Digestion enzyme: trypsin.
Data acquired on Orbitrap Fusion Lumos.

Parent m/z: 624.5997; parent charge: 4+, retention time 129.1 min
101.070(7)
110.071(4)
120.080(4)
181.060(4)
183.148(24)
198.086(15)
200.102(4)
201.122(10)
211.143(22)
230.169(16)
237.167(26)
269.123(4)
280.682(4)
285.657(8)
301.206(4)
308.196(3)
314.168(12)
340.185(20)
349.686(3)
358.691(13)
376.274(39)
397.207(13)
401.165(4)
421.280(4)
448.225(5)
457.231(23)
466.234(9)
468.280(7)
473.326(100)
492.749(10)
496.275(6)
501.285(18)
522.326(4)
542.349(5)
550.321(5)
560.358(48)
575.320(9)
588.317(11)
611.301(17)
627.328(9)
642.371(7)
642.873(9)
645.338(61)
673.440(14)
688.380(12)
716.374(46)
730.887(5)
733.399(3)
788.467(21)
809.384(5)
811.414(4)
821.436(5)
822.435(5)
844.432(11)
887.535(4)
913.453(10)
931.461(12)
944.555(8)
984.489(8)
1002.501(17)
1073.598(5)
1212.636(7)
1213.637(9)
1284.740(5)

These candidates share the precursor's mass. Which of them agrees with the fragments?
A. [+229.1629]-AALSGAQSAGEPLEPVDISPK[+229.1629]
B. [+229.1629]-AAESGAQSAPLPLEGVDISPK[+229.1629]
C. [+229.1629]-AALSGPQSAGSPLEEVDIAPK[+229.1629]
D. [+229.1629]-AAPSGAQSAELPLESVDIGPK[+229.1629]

Candidate B. Compare the matched b and y ions: 9 for A, 20 for B, 5 for C and 8 for D.

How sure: almost certain, 99%
Ion assignments:
  376.274 y1
  473.326 y2
  237.167 y2++
  560.358 y3
  280.682 y3++
  673.440 y4
  788.467 y5
  887.535 y6
  944.555 y7
  1073.598 y8
  642.371 y10++
  301.206 b1
  501.285 b3
  588.317 b4
  645.338 b5
  716.374 b6
  844.432 b7
  931.461 b8
  1002.501 b9
  1212.636 b11
  542.349 y3-H2O
  627.328 b5-H2O
  913.453 b8-H2O
  984.489 b9-H2O
  688.380 a6
  183.148 internal PL-CO
  200.102 internal AQ
  201.122 internal IS
  211.143 internal PL
  308.196 internal PLP
  340.185 internal PLE
  397.207 internal PLEG
  401.165 internal EGVD
  421.280 internal PLPL
  496.275 internal PLEGV
  550.321 internal PLPLE
  611.301 internal PLEGVD
  101.070 imm. Q
  230.169 intact tag
  642.873 y10++ iso1
  1213.637 b11 iso1